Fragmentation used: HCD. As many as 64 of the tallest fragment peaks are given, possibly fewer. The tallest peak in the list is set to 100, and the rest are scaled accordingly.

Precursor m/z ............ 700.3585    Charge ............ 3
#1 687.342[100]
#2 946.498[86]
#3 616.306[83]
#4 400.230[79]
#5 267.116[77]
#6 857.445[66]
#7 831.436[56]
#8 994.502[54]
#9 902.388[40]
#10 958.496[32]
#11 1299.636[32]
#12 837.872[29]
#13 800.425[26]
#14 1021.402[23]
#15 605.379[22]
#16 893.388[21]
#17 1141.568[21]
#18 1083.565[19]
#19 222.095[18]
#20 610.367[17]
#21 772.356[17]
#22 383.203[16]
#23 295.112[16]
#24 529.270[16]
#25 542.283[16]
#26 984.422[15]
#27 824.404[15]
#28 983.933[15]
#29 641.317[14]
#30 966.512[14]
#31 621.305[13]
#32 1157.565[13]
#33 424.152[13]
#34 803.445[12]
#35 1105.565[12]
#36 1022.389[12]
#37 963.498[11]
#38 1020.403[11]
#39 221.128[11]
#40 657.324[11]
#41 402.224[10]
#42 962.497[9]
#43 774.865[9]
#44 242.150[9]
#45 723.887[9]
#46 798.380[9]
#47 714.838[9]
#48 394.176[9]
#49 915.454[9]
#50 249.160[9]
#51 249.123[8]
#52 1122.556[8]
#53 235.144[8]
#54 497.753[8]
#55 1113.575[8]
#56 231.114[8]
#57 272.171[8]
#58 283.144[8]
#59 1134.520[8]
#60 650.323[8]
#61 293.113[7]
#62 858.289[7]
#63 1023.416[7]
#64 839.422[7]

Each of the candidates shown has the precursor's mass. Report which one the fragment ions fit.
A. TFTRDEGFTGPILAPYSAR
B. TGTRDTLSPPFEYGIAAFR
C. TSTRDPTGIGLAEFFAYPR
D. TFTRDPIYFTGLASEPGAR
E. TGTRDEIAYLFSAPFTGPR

The answer is TFTRDPIYFTGLASEPGAR, option D. Matching b and y ions: 2 for A, 0 for B, 4 for C, 16 for D and 1 for E.

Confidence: 99%
Ions assigned:
| m/z | ion |
|---|---|
| 221.128 | a2+ |
| 231.114 | b2-H2O+ |
| 242.150 | internal-GLA |
| 249.123 | b2+ |
| 383.203 | y4-NH3+ |
| 400.230 | y4+ |
| 497.753 | b8++ |
| 529.270 | y5+ |
| 616.306 | y6+ |
| 621.305 | b5+ |
| 641.317 | b11-H2O++ |
| 650.323 | b11++ |
| 687.342 | y7+ |
| 800.425 | y8+ |
| 803.445 | a7+ |
| 831.436 | b7+ |
| 857.445 | y9+ |
| 958.496 | y10+ |
| 994.502 | b8+ |
| 1105.565 | y11+ |
| 1113.575 | a9+ |
| 1141.568 | b9+ |
| 1299.636 | b11+ |